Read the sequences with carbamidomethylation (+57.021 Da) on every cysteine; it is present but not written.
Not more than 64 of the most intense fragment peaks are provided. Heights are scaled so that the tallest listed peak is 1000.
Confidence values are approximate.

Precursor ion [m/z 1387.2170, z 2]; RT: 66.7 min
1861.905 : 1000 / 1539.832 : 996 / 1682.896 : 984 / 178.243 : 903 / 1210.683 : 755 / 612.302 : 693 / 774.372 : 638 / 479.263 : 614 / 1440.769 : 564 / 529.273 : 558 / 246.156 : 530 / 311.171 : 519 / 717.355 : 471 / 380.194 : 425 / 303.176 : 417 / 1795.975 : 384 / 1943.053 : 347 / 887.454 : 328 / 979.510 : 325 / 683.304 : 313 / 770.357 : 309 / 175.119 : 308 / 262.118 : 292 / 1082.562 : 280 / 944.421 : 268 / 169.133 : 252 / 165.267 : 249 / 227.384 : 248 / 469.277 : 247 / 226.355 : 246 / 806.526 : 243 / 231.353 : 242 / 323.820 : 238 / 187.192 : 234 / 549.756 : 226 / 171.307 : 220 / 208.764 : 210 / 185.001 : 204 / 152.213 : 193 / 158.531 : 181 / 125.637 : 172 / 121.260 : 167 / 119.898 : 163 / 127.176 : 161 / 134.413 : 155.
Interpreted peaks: y1 (175.119), y2 (246.156), y3 (303.176), y5 (529.273), y8 (774.372), y9 (887.454), y12 (1210.683), y14 (1440.769), y15 (1539.832), y16 (1682.896), y17 (1795.975), y18 (1943.053), b2 (262.118), b6 (717.355), y6-H2O (612.302)
Proposed peptides:
1. NFLDNLNFIE[+14.0157]VETPILIGSTPEGAR, 90%
Formula: C125H197N31O40
Precursor mass error: -5.0 ppm
Backbone bonds with an ion: 14 of 24
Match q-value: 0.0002
Observed mass: 2772.419 Da
Residues the ladder does not order: N1-F2, L3-L6, E12-T13, P14-L16, G18-T20, P21-E22

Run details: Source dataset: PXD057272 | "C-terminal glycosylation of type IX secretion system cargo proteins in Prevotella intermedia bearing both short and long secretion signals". Organism of origin: Prevotella intermedia ATCC 25611 = DSM 20706. Sample conditions: strain: ATCC 25611; medium: brain-heart infusion and tryptic soy broth with hemin, vitamin K and cysteine; time: 24 h growth. The protease here was trypsin. Instrument of acquisition: Orbitrap Fusion Lumos.